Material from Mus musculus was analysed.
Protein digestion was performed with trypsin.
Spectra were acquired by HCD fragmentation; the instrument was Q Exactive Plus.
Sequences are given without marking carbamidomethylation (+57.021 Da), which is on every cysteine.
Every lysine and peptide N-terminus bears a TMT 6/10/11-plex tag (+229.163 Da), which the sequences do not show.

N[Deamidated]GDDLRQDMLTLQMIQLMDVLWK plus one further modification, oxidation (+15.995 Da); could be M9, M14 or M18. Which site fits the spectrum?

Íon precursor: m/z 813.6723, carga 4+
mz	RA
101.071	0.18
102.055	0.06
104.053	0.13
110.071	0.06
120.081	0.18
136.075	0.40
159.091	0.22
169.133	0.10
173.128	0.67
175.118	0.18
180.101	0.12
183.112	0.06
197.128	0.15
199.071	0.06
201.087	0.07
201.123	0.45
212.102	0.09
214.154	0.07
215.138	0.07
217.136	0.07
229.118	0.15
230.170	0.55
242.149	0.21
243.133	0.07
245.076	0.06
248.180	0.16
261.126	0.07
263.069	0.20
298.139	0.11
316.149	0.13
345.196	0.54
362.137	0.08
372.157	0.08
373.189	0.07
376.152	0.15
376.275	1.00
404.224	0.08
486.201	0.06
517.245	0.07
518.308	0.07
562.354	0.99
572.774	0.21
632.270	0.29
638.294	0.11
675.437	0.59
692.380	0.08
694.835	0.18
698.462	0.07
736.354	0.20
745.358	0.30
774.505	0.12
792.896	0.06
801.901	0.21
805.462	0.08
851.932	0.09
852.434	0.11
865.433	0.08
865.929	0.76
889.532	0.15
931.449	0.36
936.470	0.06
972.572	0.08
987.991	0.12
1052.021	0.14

M18 is the site: N[Deamidated]GDDLRQDMLTLQMIQLM[Oxidation]DVLWK. The ions b14++ at 931.449, b15++ at 987.991 and b16++ at 1052.021 fit M18 and not M14. Ion(s) b12++ at 801.901, b13++ at 865.929 and b14++ at 931.449: match for M18, no match for M9.

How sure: 99%
Peak identities: [(376.275, "y1+"), (562.354, "y2+"), (675.437, "y3+"), (774.505, "y4+"), (889.532, "y5+"), (345.196, "b1+"), (517.245, "b3+"), (632.270, "b4+"), (745.358, "b5+"), (572.774, "b8++"), (638.294, "b9++"), (694.835, "b10++"), (801.901, "b12++"), (865.929, "b13++"), (931.449, "b14++"), (987.991, "b15++"), (1052.021, "b16++"), (972.572, "y6-CH4SO+"), (736.354, "b11-H2O++"), (792.896, "b12-H2O++"), (197.128, "int(LT-H2O)"), (201.123, "int(DL-CO)"), (214.154, "int(LQ-CO)"), (215.138, "int(LT)"), (229.118, "int(DL)"), (242.149, "int(LQ)"), (261.126, "int(LM[Oxidation])"), (263.069, "int(M[Oxidation]D)"), (362.137, "int(M[Oxidation]DV)"), (373.189, "int(LQM)"), (376.152, "int(LM[Oxidation]D)"), (101.071, "imm(Q)"), (104.053, "imm(M)"), (159.091, "imm(W)"), (230.170, "cleaved tag")]